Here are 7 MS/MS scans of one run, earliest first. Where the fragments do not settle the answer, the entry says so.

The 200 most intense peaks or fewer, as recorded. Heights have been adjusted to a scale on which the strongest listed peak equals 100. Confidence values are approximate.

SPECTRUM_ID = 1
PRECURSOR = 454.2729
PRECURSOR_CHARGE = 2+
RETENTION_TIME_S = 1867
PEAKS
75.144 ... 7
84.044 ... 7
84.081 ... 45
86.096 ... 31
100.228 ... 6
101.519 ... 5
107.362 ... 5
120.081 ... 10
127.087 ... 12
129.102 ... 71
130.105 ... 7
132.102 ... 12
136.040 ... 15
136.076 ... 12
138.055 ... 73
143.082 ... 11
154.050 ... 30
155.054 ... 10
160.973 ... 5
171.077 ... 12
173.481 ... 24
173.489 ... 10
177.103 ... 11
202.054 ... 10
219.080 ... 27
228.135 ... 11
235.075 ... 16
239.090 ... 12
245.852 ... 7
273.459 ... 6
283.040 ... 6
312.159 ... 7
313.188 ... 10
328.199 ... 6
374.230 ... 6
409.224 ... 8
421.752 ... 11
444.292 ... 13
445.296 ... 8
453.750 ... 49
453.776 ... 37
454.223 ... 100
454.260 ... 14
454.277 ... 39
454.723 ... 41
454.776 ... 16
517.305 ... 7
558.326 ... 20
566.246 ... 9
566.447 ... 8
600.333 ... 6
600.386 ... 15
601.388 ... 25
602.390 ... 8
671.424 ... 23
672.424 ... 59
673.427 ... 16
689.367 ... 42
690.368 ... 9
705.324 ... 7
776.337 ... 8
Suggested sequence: unknown

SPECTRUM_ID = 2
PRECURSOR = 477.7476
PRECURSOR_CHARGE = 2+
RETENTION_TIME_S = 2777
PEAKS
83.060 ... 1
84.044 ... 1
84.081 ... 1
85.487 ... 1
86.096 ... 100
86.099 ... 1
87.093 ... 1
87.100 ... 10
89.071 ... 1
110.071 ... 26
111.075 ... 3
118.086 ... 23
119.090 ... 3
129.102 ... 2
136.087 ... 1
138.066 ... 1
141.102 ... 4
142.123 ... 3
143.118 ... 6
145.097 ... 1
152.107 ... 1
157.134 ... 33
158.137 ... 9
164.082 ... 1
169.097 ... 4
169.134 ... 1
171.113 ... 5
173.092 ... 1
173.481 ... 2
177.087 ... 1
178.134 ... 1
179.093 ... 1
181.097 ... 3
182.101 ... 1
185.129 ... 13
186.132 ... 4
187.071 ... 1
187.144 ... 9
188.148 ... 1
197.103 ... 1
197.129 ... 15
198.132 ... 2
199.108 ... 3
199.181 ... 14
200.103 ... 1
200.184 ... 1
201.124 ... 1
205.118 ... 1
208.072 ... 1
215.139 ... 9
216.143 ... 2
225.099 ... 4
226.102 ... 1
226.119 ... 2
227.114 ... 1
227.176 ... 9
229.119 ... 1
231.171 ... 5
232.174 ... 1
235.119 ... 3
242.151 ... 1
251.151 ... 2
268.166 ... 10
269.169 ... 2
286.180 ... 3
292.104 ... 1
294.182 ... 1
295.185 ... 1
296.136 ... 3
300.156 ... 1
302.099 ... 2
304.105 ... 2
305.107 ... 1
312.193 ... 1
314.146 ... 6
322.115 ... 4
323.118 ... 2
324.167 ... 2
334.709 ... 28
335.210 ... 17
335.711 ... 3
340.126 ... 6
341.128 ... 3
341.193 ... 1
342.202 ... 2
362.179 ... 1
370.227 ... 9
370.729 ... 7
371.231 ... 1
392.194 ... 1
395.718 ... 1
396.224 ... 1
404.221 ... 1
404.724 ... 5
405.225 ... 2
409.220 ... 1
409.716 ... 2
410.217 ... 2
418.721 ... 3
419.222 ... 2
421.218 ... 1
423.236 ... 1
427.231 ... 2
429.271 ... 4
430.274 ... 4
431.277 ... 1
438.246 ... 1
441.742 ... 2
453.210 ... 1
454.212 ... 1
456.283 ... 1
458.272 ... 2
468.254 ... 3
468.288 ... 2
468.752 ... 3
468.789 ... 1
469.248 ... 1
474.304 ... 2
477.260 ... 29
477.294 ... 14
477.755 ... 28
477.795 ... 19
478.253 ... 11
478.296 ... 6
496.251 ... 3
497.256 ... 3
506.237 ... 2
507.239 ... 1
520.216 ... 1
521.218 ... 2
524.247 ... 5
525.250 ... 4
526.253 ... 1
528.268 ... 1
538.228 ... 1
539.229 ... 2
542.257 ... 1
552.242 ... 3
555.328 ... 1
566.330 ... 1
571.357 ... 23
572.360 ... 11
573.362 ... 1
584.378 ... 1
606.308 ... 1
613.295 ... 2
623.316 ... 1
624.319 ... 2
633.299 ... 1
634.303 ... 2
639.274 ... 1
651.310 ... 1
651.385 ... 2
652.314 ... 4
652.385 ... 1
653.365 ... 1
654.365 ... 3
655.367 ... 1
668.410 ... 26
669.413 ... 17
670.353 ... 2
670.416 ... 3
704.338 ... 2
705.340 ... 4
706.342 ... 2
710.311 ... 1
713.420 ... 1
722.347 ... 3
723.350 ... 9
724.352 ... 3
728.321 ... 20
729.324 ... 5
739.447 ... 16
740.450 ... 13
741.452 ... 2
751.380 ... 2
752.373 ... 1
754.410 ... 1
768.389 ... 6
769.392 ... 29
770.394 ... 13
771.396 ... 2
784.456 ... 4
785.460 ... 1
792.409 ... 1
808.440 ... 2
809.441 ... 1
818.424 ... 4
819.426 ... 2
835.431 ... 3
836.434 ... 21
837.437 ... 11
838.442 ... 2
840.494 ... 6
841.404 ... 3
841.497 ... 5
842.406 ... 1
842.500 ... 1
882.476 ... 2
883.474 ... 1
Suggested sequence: LLDADIHSA
Probability: 98%
Fragment assignments: imm. L/I 86.096, imm. L/I iso1 87.100, imm. H 110.071, imm. H iso1 111.075, y2 177.087, a2 199.181, a2 iso1 200.184, b2 227.176, y3-H2O 296.136, internal DAD 302.099, y3 314.146, b3 342.202, y4-H2O 409.220, y4 427.231, internal DIHS 453.210, y5-H2O 524.247, b5 528.268, y5 542.257, y6 613.295, y7-H2O 710.311, y7 728.321, y7 iso1 729.324, y8 841.404, y8 iso1 842.406
Apparently also in the isolation window: ALDSHPTIV (2+), giving y1 118.086, b2 185.129, y2 231.171, b3 300.156, y4 429.271, y5 566.330, y6 653.365, b7 722.347, y7 768.389, b8 835.431

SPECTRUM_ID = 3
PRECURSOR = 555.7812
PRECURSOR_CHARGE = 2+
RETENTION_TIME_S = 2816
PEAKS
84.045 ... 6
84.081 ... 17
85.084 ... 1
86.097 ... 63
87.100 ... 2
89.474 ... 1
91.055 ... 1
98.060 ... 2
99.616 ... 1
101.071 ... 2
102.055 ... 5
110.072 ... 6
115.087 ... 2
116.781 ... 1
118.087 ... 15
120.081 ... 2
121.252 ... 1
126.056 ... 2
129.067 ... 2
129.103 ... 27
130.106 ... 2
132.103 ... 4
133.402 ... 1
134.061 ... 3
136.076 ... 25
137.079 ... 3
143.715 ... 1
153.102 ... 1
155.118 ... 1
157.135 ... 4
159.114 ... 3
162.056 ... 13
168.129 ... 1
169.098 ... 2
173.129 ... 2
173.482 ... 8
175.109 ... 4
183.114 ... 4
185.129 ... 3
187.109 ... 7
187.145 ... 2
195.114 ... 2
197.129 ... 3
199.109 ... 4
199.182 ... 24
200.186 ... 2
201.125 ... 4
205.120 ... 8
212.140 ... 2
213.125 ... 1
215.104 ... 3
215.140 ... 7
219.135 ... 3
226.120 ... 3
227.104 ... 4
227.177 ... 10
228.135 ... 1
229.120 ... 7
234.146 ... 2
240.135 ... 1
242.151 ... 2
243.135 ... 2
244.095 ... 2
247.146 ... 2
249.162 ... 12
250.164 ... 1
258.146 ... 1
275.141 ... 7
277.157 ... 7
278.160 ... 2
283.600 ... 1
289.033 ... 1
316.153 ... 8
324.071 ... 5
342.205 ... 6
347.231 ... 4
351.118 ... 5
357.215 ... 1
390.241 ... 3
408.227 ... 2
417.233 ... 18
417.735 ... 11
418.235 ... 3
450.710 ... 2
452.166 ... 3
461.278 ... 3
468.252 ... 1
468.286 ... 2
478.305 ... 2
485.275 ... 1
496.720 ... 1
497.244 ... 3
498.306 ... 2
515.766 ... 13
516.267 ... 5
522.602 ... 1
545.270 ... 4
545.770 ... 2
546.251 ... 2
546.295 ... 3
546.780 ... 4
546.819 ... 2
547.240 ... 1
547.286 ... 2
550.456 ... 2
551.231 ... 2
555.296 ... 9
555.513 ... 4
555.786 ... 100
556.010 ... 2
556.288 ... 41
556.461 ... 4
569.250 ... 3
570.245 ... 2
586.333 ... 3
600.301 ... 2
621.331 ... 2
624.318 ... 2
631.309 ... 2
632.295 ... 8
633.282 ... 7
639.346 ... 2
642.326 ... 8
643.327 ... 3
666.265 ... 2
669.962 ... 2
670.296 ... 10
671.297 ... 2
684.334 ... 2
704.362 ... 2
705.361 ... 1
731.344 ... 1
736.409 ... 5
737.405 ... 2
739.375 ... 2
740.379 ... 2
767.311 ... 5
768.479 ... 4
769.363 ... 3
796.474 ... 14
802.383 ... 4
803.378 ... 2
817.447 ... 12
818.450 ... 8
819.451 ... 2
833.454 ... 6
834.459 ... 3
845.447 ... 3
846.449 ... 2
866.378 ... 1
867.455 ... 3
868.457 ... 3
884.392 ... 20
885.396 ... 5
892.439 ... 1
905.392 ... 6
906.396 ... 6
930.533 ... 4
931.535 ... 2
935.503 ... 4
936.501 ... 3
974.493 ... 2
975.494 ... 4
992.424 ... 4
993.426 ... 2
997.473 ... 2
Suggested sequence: LLDKGMM(ox)STV
Probability: 35%
Lower-ranked matches: LLDKGM(ox)MSTV (35%)
Too few site-determining ions to place the modification firmly.
Fragment assignments under the best match: imm. K-NH3 84.081, imm. K-NH3 iso1 85.084, imm. L/I 86.097, imm. L/I iso1 87.100, y1 118.087, a2 199.182, a2 iso1 200.186, y2-H2O 201.125, y2 219.135, b2 227.177, b3 342.205, internal LDK 357.215, b9++ 497.244, precursor-H2O++ 546.780, precursor-H2O++ iso1 547.286, precursor++ 555.786, precursor++ iso1 556.288, y7-CH4SO 705.361, y7 769.363, y8-H2O 866.378, y8 884.392, y8 iso1 885.396, b8 892.439, y9 997.473

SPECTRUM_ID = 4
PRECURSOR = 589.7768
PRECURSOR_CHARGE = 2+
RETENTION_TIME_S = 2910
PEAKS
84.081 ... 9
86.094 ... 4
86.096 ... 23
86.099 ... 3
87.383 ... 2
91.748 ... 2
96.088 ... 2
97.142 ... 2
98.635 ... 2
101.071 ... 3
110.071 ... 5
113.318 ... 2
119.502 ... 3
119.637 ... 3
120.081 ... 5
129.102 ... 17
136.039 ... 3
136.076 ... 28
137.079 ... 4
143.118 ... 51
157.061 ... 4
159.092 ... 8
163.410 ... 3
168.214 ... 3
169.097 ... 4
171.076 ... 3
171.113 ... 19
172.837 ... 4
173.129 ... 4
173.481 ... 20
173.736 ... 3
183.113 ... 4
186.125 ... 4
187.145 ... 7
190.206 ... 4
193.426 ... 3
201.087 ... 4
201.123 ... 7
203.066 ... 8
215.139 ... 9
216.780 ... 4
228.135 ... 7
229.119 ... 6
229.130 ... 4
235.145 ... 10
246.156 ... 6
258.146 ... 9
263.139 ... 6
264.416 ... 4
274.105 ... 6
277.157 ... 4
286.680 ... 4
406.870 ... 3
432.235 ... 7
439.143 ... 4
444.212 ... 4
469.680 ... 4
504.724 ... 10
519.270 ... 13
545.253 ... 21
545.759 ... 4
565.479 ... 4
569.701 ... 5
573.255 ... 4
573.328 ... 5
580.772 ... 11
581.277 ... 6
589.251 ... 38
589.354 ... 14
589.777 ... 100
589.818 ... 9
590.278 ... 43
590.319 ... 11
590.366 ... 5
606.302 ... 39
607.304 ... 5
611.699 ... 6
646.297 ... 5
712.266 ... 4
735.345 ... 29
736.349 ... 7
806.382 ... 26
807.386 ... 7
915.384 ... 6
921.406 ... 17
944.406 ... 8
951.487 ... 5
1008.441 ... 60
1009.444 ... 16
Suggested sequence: none found

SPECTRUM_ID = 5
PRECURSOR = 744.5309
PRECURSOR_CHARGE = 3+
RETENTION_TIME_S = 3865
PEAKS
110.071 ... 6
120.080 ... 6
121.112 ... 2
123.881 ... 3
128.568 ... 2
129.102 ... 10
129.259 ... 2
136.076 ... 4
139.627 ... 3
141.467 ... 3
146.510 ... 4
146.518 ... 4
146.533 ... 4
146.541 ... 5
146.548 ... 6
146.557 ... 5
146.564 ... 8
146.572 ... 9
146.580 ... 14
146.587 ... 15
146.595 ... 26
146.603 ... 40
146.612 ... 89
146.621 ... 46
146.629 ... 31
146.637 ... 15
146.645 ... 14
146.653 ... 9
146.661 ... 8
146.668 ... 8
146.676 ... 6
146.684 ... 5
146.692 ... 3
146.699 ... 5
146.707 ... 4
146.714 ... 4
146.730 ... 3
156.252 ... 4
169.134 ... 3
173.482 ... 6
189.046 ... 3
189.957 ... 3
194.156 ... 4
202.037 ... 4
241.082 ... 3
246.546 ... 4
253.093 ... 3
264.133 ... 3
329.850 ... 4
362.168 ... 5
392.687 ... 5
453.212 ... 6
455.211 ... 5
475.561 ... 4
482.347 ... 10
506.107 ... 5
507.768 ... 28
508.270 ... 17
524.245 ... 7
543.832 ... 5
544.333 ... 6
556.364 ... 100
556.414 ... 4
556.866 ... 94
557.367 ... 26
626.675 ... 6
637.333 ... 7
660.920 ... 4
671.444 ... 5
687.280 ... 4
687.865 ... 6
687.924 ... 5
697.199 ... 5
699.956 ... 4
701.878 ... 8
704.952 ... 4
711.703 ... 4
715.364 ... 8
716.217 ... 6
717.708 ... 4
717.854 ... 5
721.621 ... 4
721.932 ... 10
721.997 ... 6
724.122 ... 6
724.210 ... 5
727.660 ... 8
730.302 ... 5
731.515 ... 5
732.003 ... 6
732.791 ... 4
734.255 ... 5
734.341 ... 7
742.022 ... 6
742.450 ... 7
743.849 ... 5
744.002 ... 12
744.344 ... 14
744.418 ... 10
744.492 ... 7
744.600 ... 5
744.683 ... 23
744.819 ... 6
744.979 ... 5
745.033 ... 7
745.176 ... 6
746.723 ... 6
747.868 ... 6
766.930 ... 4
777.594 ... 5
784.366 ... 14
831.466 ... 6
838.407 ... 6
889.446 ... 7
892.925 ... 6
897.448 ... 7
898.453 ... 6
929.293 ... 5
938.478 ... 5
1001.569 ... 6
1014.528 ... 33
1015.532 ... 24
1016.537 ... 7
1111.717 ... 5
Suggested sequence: unidentified

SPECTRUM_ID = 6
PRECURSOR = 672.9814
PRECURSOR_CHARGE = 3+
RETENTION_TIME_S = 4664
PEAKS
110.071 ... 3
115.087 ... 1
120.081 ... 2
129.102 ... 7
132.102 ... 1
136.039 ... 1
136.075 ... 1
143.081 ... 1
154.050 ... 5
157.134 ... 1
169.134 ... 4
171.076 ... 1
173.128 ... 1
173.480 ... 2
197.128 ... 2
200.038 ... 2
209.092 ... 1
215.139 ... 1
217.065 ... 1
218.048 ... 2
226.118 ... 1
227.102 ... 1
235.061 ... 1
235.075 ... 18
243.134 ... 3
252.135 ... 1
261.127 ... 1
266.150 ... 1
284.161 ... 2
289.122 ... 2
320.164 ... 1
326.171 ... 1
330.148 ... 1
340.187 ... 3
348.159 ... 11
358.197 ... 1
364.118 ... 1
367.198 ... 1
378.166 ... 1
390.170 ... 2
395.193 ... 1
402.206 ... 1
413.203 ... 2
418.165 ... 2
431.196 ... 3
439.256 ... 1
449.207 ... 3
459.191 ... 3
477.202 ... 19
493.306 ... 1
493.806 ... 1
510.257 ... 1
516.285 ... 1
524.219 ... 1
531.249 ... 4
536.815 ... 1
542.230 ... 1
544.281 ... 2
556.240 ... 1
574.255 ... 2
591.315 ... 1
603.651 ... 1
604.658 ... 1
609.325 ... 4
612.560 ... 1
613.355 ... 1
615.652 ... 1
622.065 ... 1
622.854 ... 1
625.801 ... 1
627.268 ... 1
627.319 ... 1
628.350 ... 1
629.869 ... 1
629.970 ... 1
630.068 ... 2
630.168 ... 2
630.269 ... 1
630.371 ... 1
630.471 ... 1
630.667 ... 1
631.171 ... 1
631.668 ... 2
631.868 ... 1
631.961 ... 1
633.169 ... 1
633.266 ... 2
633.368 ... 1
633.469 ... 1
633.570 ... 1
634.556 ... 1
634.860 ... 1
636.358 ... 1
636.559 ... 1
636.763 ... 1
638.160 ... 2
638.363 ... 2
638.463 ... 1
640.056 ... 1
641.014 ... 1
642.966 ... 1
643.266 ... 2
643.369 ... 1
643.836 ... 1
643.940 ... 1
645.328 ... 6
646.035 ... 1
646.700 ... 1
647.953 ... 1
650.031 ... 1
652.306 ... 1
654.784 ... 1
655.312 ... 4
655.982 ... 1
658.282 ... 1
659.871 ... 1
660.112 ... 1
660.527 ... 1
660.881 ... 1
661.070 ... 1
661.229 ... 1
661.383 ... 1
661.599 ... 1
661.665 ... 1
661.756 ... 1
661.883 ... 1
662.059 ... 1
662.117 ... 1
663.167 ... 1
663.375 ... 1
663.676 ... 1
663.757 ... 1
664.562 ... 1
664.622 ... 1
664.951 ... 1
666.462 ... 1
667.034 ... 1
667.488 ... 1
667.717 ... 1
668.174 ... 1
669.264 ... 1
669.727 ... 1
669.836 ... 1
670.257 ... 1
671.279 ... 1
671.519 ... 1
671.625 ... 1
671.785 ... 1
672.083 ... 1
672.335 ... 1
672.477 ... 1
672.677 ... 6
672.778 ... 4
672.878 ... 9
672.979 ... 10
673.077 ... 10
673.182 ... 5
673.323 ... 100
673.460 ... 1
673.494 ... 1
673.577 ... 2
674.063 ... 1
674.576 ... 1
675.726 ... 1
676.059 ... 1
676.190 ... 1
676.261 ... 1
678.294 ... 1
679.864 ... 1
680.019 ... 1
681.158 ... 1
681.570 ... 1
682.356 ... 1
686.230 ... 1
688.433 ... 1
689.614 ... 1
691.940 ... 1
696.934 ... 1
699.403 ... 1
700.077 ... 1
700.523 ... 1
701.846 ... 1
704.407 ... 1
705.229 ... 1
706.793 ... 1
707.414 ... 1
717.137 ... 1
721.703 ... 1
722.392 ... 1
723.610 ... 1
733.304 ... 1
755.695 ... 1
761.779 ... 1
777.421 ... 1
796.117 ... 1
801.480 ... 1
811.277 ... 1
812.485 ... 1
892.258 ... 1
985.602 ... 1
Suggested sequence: unknown

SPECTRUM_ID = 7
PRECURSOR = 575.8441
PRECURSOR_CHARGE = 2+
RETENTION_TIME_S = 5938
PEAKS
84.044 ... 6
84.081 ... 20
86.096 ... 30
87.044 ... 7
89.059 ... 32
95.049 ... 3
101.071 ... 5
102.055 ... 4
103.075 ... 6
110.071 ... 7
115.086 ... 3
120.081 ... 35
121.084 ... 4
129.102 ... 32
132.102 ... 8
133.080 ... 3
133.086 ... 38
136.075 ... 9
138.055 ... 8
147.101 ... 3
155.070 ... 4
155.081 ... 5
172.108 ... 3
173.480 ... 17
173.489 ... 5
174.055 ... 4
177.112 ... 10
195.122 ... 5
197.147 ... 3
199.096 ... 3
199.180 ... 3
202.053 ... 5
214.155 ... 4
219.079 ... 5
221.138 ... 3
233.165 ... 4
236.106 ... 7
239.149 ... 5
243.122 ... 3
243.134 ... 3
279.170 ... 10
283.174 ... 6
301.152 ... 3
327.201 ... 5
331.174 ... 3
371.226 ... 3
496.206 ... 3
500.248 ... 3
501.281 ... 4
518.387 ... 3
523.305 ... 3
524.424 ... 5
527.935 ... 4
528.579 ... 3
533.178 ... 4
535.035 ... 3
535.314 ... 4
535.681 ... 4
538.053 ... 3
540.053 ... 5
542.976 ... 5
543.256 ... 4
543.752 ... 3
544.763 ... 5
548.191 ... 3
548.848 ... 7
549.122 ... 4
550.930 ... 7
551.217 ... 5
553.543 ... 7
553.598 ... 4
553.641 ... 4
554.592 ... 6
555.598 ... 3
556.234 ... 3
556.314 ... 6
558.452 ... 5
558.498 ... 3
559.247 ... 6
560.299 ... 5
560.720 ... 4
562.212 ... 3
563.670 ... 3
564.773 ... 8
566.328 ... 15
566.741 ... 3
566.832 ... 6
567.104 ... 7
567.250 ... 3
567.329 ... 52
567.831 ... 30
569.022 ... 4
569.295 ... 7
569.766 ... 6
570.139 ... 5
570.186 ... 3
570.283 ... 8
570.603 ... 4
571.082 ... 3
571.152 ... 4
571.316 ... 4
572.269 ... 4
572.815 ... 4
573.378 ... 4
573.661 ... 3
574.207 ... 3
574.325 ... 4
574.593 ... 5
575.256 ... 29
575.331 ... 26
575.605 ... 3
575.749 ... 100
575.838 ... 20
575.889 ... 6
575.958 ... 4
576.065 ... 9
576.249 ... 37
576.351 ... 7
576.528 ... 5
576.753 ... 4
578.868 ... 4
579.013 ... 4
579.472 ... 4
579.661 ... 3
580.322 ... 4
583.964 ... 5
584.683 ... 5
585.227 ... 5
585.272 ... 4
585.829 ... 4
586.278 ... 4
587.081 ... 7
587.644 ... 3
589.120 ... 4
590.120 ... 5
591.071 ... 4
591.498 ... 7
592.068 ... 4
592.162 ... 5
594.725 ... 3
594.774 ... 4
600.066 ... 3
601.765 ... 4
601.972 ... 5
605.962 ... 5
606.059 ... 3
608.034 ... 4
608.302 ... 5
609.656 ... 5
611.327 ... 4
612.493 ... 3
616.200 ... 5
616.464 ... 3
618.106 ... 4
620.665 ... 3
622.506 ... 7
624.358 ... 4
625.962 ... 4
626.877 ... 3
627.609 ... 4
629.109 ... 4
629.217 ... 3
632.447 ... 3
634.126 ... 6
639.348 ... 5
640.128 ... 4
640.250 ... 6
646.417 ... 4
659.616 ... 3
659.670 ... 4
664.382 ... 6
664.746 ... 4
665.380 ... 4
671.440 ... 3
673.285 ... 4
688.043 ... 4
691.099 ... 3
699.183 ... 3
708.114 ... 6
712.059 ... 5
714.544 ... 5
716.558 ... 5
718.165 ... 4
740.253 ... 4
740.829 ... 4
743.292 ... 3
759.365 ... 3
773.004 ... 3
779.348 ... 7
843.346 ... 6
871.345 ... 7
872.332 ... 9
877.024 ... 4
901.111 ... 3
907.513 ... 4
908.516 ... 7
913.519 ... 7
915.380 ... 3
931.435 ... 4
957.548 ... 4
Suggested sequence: unassigned

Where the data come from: Taxonomy: Homo sapiens. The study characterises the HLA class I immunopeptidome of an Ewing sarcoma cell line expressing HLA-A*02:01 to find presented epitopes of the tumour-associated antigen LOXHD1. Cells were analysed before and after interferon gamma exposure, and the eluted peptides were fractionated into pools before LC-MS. The peptides went into the measurement without being digested by a protease. Instrument: Orbitrap Fusion; fragmentation: HCD.